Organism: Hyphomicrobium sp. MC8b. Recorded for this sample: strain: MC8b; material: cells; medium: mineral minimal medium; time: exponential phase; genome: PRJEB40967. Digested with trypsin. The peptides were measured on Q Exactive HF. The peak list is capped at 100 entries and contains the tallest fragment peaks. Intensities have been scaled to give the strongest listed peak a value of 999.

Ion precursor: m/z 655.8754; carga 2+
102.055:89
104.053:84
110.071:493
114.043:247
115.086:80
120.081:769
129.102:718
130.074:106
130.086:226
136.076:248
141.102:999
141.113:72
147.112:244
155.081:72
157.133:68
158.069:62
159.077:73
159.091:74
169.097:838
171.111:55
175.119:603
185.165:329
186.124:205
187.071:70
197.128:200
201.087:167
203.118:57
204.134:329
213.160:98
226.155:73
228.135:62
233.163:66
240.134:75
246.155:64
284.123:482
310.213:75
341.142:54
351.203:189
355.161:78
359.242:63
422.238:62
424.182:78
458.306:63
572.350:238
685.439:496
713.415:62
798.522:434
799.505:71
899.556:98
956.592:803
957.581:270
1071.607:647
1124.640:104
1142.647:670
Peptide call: APADGTILNVLGR[Methyl]
P(correct): 0.75
Precursor neutral mass: 1309.736 Da
What each peak is: 246.155: y2; 359.242: y3; 458.306: y4; 572.350: y5; 685.439: y6; 798.522: y7; 899.556: y8; 956.592: y9; 1071.607: y10; 1142.647: y11; 169.097: b2; 240.134: b3; 355.161: b4; 1124.640: y11-H2O; 141.102: a2; 159.077: int GT; 171.111: int LG; 185.165: int VL-CO; 187.071: int AD; 213.160: int VL; 228.135: int LN; 284.123: int PAD